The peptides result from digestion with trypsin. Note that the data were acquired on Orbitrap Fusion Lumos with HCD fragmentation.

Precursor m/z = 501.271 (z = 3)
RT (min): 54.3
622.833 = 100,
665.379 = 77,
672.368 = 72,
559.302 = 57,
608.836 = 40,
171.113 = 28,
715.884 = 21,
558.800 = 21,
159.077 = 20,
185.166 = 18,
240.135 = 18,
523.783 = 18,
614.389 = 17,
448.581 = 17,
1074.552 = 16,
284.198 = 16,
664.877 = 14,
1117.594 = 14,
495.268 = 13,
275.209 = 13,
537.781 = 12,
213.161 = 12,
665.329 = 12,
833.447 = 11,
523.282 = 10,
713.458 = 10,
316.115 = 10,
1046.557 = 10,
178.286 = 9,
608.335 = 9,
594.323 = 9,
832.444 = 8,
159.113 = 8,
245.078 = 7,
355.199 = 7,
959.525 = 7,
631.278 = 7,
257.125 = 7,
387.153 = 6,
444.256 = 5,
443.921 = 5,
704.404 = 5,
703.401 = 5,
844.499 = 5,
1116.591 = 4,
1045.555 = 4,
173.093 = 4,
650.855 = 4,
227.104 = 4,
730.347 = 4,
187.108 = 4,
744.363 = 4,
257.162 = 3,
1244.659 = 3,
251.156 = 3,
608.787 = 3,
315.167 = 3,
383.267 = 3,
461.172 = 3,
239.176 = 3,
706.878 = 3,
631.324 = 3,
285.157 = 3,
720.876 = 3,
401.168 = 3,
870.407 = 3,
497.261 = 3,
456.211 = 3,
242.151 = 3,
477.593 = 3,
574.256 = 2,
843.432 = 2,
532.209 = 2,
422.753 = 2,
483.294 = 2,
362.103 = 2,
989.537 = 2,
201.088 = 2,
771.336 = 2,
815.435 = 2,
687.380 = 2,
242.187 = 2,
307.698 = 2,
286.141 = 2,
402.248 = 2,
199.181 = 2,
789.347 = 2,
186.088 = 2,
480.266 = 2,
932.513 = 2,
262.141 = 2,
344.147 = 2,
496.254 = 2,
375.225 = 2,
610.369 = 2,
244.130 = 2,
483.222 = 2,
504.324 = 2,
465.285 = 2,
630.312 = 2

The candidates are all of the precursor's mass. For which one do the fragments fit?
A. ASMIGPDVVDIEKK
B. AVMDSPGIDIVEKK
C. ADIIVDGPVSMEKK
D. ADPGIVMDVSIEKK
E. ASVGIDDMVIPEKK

E (ASVGIDDMVIPEKK).

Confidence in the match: 99%
Ion assignments: 159.077 [b2+]; 240.135 [b3-H2O+]; 242.151 [y4-H2O++]; 244.130 [SVG internal]; 251.156 [y4++]; 275.209 [y2+]; 286.141 [GID internal]; 307.698 [y5++]; 315.167 [b4+]; 344.147 [IDD internal]; 355.199 [PEK internal]; 362.103 [DDM internal]; 401.168 [GIDD internal]; 422.753 [y7++]; 448.581 [y12+++]; 461.172 [DDMV internal]; 477.593 [y13+++]; 480.266 [y8++]; 483.294 [y4-H2O+]; 495.268 [precursor-H2O+++]; 537.781 [y9++]; 594.323 [y10++]; 614.389 [y5+]; 622.833 [y11++]; 672.368 [y12++]; 706.878 [y13-H2O++]; 713.458 [y6+]; 715.884 [y13++]; 771.336 [b8-H2O+]; 789.347 [b8+]; 844.499 [y7+]; 870.407 [b9-H2O+]; 959.525 [y8+]; 1074.552 [y9+]; 1244.659 [y11+]